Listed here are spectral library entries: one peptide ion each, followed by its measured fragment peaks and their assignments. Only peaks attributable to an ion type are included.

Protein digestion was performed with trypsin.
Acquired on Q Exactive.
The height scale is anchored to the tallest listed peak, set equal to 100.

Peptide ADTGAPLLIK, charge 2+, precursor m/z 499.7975
    m/z 159.08 (100) = a(2)
    m/z 324.23 (87) = int(PLL)
    m/z 583.42 (81) = y(5)
    m/z 147.11 (71) = y(1)
    m/z 129.10 (58) = y(1)-H2O
    m/z 130.09 (54) = y(1)-NH3
    m/z 187.07 (50) = b(2)
    m/z 711.47 (41) = y(7)
    m/z 260.20 (41) = y(2)
    m/z 373.28 (30) = y(3)
    m/z 292.21 (24) = y(5)^2+
    m/z 812.52 (14) = y(8)
    m/z 230.11 (11) = int(TGA)
    m/z 654.45 (11) = y(6)
    m/z 226.12 (10) = int(GAP)
    m/z 395.26 (9) = int(APLL)
    m/z 437.31 (8) = int(PLLI)
    m/z 327.13 (8) = b(4)-H2O
    m/z 212.10 (7) = int(TGA-H2O)
    m/z 339.20 (7) = int(GAPL)
    m/z 282.18 (4) = int(APL)
    m/z 270.11 (4) = b(3)-H2O
Confidence: almost certain

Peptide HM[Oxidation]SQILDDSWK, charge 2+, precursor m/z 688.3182
    m/z 110.07 (100) = Imm-H
    m/z 159.09 (50) = Imm-W
    m/z 130.09 (31) = y(1)-NH3
    m/z 129.10 (27) = y(1)-H2O
    m/z 147.11 (26) = y(1)
    m/z 221.10 (23) = b(2)-CH4SO
    m/z 420.22 (17) = y(3)
    m/z 285.10 (9) = b(2)
    m/z 1091.52 (9) = y(9)
    m/z 216.10 (9) = int(SQ)
    m/z 535.25 (8) = y(4)
    m/z 500.19 (6) = b(4)
    m/z 333.19 (5) = y(2)
    m/z 613.27 (5) = b(5)
    m/z 650.27 (5) = y(5)
Confidence: almost certain

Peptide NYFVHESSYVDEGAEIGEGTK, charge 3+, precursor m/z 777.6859
    m/z 136.08 (100) = Imm-Y
    m/z 491.25 (59) = y(5)
    m/z 861.43 (43) = y(9)
    m/z 250.12 (39) = a(2)
    m/z 604.33 (34) = y(6)
    m/z 305.18 (33) = y(3)
    m/z 946.40 (30) = b(8)-H2O
    m/z 733.37 (26) = y(7)
    m/z 110.07 (24) = Imm-H
    m/z 147.11 (23) = y(1)
    m/z 102.05 (22) = Imm-E
    m/z 120.08 (18) = Imm-F
    m/z 1109.46 (17) = b(9)-H2O
    m/z 129.10 (17) = y(1)-H2O
    m/z 245.08 (16) = int(DE)
    m/z 302.10 (14) = int(DEG)
    m/z 1105.49 (14) = y(11)
    m/z 425.18 (13) = b(3)
    m/z 877.38 (13) = b(7)
    m/z 278.11 (12) = b(2)
    m/z 187.07 (11) = int(EG)
    m/z 130.09 (10) = y(1)-NH3
    m/z 790.35 (9) = b(6)
    m/z 217.08 (8) = int(ES)
    m/z 661.31 (8) = b(5)
    m/z 201.09 (7) = int(AE)
    m/z 434.22 (7) = y(4)
    m/z 267.11 (7) = int(HE)
    m/z 215.10 (7) = int(VD)
    m/z 804.40 (6) = y(8)
    m/z 258.11 (6) = int(EGA)
    m/z 244.09 (6) = int(GEG)
    m/z 345.14 (6) = int(GEGT)
    m/z 990.47 (5) = y(10)
    m/z 248.16 (5) = y(2)
    m/z 129.07 (5) = int(GA)
    m/z 773.33 (5) = b(6)-NH3
    m/z 354.14 (5) = int(HES)
    m/z 416.22 (4) = y(4)-H2O
    m/z 384.20 (4) = int(FVH)
    m/z 473.23 (4) = y(5)-H2O
    m/z 513.24 (3) = int(FVHE)
Confidence: almost certain

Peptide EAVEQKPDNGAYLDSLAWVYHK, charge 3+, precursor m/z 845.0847
    m/z 1118.56 (100) = y(9)
    m/z 803.42 (75) = y(6)
    m/z 447.24 (54) = y(3)
    m/z 1003.54 (41) = y(8)
    m/z 732.38 (39) = y(5)
    m/z 284.17 (38) = y(2)
    m/z 1231.66 (30) = y(10)
    m/z 201.09 (29) = b(2)
    m/z 266.16 (22) = y(2)-H2O
    m/z 916.51 (21) = y(7)
    m/z 546.31 (18) = y(4)
    m/z 282.15 (16) = b(3)-H2O
    m/z 525.75 (15) = b(10)-H2O^2+
    m/z 1139.53 (14) = b(11)
    m/z 1100.55 (14) = y(9)-H2O
    m/z 300.16 (12) = b(3)
    m/z 1050.48 (11) = b(10)-H2O
    m/z 1121.51 (8) = b(11)-H2O
    m/z 1394.72 (6) = y(11)
    m/z 348.19 (6) = int(AYL)
    m/z 183.08 (6) = b(2)-H2O
Confidence: almost certain

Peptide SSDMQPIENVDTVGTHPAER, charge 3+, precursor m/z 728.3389
    m/z 290.10 (100) = b(3)
    m/z 472.25 (62) = y(4)
    m/z 767.38 (59) = y(7)
    m/z 183.15 (57) = int(PI-CO)
    m/z 272.09 (42) = b(3)-H2O
    m/z 1082.53 (37) = y(10)
    m/z 967.49 (29) = y(9)
    m/z 104.05 (24) = Imm-M
    m/z 454.23 (23) = int(PIEN)
    m/z 609.31 (20) = y(5)
    m/z 175.12 (19) = y(1)
    m/z 211.14 (19) = int(PI)
    m/z 866.44 (19) = y(8)
    m/z 219.08 (18) = int(DM-CO)
    m/z 101.07 (18) = Imm-Q
    m/z 1424.65 (17) = y(13)
    m/z 157.06 (16) = b(2)-H2O
    m/z 340.19 (15) = int(PIE)
    m/z 215.14 (13) = int(IE-CO)
    m/z 110.07 (13) = Imm-H
    m/z 1181.58 (13) = y(11)
    m/z 1634.80 (12) = y(15)
    m/z 147.08 (11) = a(2)
    m/z 244.09 (10) = int(EN)
    m/z 260.10 (10) = int(MQ)
    m/z 175.07 (10) = b(2)
    m/z 258.14 (9) = int(TVG)
    m/z 1295.61 (7) = y(12)
    m/z 421.14 (7) = b(4)
    m/z 247.07 (6) = int(DM)
    m/z 214.12 (5) = int(NV)
    m/z 186.12 (5) = int(NV-CO)
    m/z 102.06 (5) = Imm-E
    m/z 553.29 (5) = int(PIENV)
    m/z 357.17 (5) = int(IEN)
    m/z 668.32 (4) = int(PIENVD)
    m/z 1163.57 (4) = y(11)-H2O
    m/z 243.13 (4) = int(IE)
    m/z 216.10 (4) = int(EN-CO)
    m/z 949.47 (4) = y(9)-H2O
    m/z 375.13 (4) = int(DMQ)
    m/z 1407.67 (4) = y(13)-NH3
    m/z 703.83 (3) = y(13)-H2O^2+
    m/z 322.17 (3) = int(PIE-H2O)
    m/z 1065.50 (3) = y(10)-NH3
    m/z 393.14 (3) = a(4)
    m/z 375.19 (3) = y(3)
    m/z 201.12 (3) = int(TV)
    m/z 226.08 (2) = int(EN-H2O)
    m/z 169.10 (2) = int(PA)
Confidence: almost certain